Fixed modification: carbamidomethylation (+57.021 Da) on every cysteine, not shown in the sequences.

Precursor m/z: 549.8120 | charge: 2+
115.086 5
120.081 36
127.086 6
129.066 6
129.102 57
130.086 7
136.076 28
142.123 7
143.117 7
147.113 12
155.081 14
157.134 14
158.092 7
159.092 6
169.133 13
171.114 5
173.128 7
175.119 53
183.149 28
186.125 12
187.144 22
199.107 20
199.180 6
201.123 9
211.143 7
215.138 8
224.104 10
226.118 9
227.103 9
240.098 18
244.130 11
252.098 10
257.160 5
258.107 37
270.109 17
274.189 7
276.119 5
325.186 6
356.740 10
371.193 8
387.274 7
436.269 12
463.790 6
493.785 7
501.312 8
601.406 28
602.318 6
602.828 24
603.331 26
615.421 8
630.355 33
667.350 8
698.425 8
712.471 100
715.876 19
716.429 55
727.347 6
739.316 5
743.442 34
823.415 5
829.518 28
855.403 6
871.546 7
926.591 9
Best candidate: DGPLDTLIVR
Confidence: near certain
Mods: none; Error: +1.2 ppm; Intensity explained: 23%; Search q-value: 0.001; Protein match: Phenylacetate-coenzyme A ligase (paaK, Q1LII9); Neutral mass: 1097.609 Da
Peaks accounted for:
- 158.092: y1-NH3
- 175.119: y1
- 252.098: b3-H2O
- 257.160: y2-NH3
- 270.109: b3
- 274.189: y2
- 387.274: y3
- 463.790: y8^2+
- 601.406: y5
- 698.425: y6-H2O
- 716.429: y6
- 829.518: y7

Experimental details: The sample was taken from Cupriavidus metallidurans CH34. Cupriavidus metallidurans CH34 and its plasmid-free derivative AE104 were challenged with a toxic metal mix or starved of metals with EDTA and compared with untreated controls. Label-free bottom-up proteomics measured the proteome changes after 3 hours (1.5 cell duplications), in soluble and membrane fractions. Conditions of this sample: medium: Tris-buffered mineral salt medium with sodium gluconate. Enzyme used for proteolysis: trypsin. Spectra from Orbitrap Exploris 480, fragmentation method HCD.